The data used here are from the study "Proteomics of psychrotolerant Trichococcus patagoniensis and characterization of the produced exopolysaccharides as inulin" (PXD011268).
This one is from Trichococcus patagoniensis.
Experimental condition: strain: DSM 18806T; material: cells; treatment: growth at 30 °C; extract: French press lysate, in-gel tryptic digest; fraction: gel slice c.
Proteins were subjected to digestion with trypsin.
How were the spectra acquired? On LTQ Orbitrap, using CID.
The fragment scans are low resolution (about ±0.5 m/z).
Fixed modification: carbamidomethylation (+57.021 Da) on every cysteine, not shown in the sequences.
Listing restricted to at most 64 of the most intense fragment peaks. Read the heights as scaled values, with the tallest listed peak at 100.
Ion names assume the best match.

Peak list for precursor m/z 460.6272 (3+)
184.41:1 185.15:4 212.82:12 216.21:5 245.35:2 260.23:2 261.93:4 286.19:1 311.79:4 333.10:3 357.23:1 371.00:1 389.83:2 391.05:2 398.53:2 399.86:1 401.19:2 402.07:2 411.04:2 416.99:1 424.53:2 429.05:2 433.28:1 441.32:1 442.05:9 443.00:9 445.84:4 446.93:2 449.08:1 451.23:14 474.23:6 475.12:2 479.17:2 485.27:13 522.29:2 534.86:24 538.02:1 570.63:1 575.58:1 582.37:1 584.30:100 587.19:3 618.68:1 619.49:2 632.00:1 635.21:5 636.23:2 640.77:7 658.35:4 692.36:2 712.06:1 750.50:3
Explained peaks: 212.82 is b2, 311.79 is b3, 389.83 is y11^3, 485.27 is y9^2, 534.86 is y10^2, 584.30 is y11^2, 640.77 is y12^2
Assignment: VLVVGNKVDVLPK (confidence 99%)
Modified residues: none; Molecular formula: C64H114N16O17; Explained intensity: 57%; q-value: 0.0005; Source protein: Uncharacterized protein (C8U37_10199, A0A2T5IR23); Protein's organism: Trichococcus patagoniensis; Precursor neutral mass: 1378.860 Da; Residues the ladder does not order: G5-K13